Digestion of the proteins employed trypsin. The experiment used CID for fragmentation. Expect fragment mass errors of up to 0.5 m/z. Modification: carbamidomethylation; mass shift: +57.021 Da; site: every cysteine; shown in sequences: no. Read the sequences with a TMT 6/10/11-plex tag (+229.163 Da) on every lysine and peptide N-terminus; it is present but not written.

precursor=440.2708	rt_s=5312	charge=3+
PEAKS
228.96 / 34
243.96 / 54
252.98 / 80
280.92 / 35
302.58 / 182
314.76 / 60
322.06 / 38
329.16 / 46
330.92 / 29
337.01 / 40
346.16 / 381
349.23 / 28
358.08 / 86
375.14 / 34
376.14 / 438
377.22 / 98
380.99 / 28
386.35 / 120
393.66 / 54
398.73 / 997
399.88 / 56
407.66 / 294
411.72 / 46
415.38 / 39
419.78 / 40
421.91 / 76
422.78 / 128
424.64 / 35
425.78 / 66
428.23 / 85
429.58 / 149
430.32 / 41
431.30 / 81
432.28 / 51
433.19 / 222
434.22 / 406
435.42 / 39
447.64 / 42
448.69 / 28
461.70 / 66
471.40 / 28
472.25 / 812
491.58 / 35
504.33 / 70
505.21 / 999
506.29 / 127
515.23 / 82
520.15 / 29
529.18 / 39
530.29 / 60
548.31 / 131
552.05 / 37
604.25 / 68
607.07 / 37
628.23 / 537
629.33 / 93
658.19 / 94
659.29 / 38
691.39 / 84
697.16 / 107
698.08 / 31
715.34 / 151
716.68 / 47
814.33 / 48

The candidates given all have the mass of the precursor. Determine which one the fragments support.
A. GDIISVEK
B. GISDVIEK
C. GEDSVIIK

Choose A, GDIISVEK. Matched b and y ions stand at 11 for A, 5 for B and 1 for C.

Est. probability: 95%
Identified fragments:
y3 2+	302.58
y4 2+	346.16
b5 2+	358.08
y1	376.14
y1 iso1	377.22
b6-H2O 2+	398.73
b6 2+	407.66
precursor-H2O 3+	434.22
b7 2+	472.25
y2	505.21
y2 iso1	506.29
b3	515.23
y3	604.25
b4	628.23
b4 iso1	629.33
y4	691.39
b5	715.34
b6	814.33